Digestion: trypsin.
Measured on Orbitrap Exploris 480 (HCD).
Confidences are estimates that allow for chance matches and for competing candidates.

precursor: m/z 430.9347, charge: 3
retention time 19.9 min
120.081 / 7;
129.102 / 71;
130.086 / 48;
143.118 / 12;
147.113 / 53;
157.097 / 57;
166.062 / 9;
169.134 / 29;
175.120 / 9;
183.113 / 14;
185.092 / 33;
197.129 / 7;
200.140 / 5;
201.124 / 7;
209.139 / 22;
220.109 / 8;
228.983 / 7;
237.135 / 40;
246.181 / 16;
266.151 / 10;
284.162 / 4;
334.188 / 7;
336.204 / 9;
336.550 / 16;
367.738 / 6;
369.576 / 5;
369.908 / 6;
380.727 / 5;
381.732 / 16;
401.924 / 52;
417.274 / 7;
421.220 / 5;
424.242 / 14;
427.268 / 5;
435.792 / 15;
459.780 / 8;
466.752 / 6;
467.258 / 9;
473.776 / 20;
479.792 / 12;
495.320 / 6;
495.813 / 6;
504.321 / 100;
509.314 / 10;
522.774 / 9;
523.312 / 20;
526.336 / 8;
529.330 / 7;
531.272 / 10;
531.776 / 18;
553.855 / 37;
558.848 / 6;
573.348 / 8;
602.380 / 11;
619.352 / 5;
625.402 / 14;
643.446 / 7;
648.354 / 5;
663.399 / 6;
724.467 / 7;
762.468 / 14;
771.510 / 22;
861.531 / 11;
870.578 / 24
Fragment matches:
| m/z | ion |
|---|---|
| 147.11 | y(1) |
| 246.18 | y(2) |
| 643.45 | y(6) |
| 771.51 | y(7) |
| 870.58 | y(8) |
| 435.79 | y(8)++ |
| 504.32 | y(9)++ |
| 336.55 | y(9)+++ |
| 553.86 | y(10)++ |
| 369.58 | y(10)+++ |
| 602.38 | y(11)++ |
| 401.92 | y(11)+++ |
| 185.09 | b(2) |
| 284.16 | b(3) |
| 421.22 | b(4) |
| 648.35 | b(6) |
| 424.24 | b(8)++ |
| 473.78 | b(9)++ |
| 523.31 | b(10)++ |
| 129.10 | y(1)-H2O |
| 130.09 | y(1)-NH3 |
| 495.81 | y(9)-NH3++ |
| 266.15 | b(3)-H2O |
| 157.10 | a(2) |
| 169.13 | internal PV-CO |
| 197.13 | internal PV |
| 200.14 | internal GK(me) |
| 209.14 | internal VH-CO |
| 237.14 | internal VH |
| 334.19 | internal PVH |
| 336.20 | internal VHV |
| 427.27 | internal VQGK(me) |
| 369.91 | y(10)+++ M+1 |
Peptide candidates: {"SPVHVQGK(me)VVVK": 0.85}
Theoretical neutral mass: 1289.7820 Da
Precursor mass error: +0.2 ppm
Explained intensity: 74%
Cleavages seen: 10 of 11
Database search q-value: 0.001
Residues whose order the peaks leave open: G7-K8